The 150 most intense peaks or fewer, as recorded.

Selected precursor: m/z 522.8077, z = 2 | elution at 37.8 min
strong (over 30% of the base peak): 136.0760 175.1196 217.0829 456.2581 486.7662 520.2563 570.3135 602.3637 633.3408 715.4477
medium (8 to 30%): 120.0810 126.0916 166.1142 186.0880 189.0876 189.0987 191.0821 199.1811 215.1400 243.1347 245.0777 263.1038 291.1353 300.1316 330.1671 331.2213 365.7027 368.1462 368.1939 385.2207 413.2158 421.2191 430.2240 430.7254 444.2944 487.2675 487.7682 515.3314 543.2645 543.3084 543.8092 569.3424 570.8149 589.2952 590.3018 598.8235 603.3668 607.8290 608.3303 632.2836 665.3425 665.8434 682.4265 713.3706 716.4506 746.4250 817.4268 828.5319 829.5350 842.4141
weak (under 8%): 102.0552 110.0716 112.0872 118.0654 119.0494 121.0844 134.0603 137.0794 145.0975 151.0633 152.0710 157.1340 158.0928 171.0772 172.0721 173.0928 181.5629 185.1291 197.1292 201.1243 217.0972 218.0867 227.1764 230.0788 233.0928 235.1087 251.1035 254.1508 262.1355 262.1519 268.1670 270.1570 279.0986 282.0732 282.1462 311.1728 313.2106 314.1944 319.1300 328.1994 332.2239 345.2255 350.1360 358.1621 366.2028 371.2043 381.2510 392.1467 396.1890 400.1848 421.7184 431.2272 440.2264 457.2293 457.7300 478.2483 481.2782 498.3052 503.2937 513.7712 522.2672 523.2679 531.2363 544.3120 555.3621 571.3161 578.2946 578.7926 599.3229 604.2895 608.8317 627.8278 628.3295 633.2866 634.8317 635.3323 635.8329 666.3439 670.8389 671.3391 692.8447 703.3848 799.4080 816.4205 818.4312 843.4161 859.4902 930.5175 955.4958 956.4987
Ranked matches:
1) SEIISAVK(+42.01)R (99%)
Modifications: acetylation on K8 | Theoretical neutral mass: 1043.5975 Da | Matched intensity: 27% | Cleavages seen: 7 of 8 | Species: Saccharomyces cerevisiae
Fragment ions:
175.1196 → y1
345.2255 → y2
444.2944 → y3
515.3314 → y4
602.3637 → y5
715.4477 → y6
828.5319 → y7
217.0829 → b2
330.1671 → b3
158.0928 → y1-NH3
328.1994 → y2-NH3
498.3052 → y4-NH3
189.0876 → a2
102.0552 → imm(E)
112.0872 → imm(R-NH3)
126.0916 → imm(K(ac)-NH3)
218.0867 → b2 13C
603.3668 → y5 13C
716.4506 → y6 13C
829.5350 → y7 13C

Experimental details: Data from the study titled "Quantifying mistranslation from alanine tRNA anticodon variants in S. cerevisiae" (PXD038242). Sample origin: Saccharomyces cerevisiae. Conditions of this sample: material: cells; medium: medium lacking leucine and uracil. Digested with trypsin. Note that the data were acquired on Orbitrap Eclipse with HCD fragmentation.